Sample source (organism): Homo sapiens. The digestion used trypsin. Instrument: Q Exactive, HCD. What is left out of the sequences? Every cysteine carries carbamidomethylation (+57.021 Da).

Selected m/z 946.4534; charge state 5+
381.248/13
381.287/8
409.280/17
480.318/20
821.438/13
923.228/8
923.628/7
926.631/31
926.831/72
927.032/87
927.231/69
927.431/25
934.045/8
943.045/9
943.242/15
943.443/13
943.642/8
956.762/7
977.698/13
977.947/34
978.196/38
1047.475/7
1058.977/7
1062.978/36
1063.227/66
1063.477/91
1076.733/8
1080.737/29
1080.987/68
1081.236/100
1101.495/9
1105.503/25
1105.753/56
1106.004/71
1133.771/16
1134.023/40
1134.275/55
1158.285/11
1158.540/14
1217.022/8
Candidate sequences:
1) VPLVAPEDLRDDIIENAPTTHTEEYSGEEKTWM[Oxidation]WWHNFR, 60%
2) something else, 40%
Neutral mass: 4727.231 Da
Fragment matches:
y16++: 1101.495
y22+++: 956.762
y38^5: 926.631
b4: 409.280
b5: 480.318
b8: 821.438
a4: 381.287
precursor-NH3^5: 943.045
y38^5 iso1: 926.831
y38^5 iso2: 927.032
y38^5 iso3: 927.231
precursor-NH3^5 iso1: 943.242
precursor-NH3^5 iso2: 943.443
precursor-NH3^5 iso3: 943.642